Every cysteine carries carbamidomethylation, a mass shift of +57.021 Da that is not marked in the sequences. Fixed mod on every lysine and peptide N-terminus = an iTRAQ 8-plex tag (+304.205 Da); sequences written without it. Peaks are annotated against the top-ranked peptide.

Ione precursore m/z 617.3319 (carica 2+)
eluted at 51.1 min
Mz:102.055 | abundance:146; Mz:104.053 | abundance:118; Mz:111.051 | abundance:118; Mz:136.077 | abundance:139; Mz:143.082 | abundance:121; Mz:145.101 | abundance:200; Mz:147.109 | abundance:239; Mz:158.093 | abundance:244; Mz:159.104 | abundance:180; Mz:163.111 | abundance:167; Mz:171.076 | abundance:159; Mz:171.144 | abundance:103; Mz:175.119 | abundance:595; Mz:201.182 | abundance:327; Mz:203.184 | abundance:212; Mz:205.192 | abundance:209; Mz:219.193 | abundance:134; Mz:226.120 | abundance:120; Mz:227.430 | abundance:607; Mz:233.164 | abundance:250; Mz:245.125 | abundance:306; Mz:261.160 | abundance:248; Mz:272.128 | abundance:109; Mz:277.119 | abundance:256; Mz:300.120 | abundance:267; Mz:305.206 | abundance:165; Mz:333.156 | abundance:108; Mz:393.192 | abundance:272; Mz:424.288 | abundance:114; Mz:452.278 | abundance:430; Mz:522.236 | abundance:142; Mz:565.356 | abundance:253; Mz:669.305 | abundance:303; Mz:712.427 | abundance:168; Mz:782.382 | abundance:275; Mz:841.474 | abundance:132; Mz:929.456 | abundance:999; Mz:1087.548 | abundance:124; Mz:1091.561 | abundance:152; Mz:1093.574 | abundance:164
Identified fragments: E immonium = 102.055; M immonium = 104.053; y1-NH3 = 158.093; y1 = 175.119; y2-NH3 = 245.125; y3 = 393.192; a1 = 424.288; b1 = 452.278; y4 = 522.236; b2 = 565.356; y5 = 669.305; b3 = 712.427; y6 = 782.382; b4 = 841.474
Likeliest peptide: FLFEMSR (prob. 0.95)
Modified residues: only the fixed ones
Calculated monoisotopic mass: 1232.6530 Da
Bond coverage: 5 of 6
Taxon: Capra hircus
Stretches of unproven order: M5-S6

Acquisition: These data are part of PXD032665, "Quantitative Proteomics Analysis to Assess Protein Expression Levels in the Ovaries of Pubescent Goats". Species of origin: Capra hircus. Conditions of this sample: strain: Anhui white goat; material: ovary; itraq mix: prepubertal and pubertal ovaries. Protein digestion was performed with trypsin. The mass spectrometer was Q Exactive HF.